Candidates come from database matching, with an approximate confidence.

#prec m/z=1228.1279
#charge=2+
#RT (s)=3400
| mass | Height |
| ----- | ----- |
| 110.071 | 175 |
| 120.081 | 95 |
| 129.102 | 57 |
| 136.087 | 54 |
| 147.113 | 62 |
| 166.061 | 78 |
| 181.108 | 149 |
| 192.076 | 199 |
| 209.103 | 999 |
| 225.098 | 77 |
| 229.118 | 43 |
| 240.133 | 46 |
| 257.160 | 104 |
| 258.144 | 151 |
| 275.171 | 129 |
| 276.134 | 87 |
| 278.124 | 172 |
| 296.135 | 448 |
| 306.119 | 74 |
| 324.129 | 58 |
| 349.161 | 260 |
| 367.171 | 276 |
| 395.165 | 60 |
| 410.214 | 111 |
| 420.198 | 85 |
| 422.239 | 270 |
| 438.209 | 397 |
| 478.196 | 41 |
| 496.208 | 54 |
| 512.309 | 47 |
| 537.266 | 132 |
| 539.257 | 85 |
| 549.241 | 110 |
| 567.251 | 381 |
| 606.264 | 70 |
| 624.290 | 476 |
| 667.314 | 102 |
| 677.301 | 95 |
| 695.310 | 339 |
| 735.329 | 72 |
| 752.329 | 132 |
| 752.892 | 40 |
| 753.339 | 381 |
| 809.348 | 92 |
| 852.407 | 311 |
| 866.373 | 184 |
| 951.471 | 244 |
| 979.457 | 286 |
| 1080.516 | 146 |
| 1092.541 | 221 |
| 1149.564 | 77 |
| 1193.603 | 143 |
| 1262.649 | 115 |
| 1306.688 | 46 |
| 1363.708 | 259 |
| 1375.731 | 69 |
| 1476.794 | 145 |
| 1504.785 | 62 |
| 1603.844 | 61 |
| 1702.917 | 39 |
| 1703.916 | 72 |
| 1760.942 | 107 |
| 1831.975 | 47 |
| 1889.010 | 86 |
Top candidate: AHSAAEGAGGGIIGLLEVVESDFQK (0.99)
PTMs: none
Mass error: +0.9 ppm
Explained intensity: 88%
Source protein: Uncharacterized protein (PCOR1329_LOCUS34869, A0ABN9T2S8)
Residues: 71-95
Neutral mass: 2454.241 Da
Order not fixed by the main ion series: A1-H2, G7-A8, E20-S21
Assigned peaks: immonium H (110.071), immonium F (120.081), y1-H2O+ (129.102), y1+ (147.113), a2+ (181.108), b2+ (209.103), HS internal (225.098), EV internal (229.118), y2-H2O+ (257.160), y2-NH3+ (258.144), y2+ (275.171), FQ internal (276.134), b3-H2O+ (278.124), b3+ (296.135), b4-H2O+ (349.161), b4+ (367.171), a5+ (410.214), b5-H2O+ (420.198), y3+ (422.239), b5+ (438.209), SDFQ internal (478.196), y4+ (537.266), a6+ (539.257), b6-H2O+ (549.241), b6+ (567.251), b7-H2O+ (606.264), a8+ (667.314), b8-H2O+ (677.301), b8+ (695.310), y6-H2O+ (735.329), b9+ (752.329), b17++ (752.892), y6+ (753.339), b10+ (809.348), y7+ (852.407), b11+ (866.373), y8+ (951.471), b12+ (979.457), y9+ (1080.516), b13+ (1092.541), b14+ (1149.564), y10+ (1193.603), b15+ (1262.649), y11+ (1306.688), y12+ (1363.708), b16+ (1375.731), y13+ (1476.794), b17+ (1504.785), b18+ (1603.844), b19+ (1702.917), y16+ (1703.916), y17+ (1760.942), y19+ (1889.010)

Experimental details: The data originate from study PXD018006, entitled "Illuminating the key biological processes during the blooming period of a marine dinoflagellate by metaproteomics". The biological source of the sample is Prorocentrum donghaiense. Sample details: material: cells (field phytoplankton); setting: coastal sea, dinoflagellate bloom area; extract: tryptic peptides, high-pH reversed-phase fraction. The peptides result from digestion with trypsin. Data were collected with HCD fragmentation on Q Exactive HF.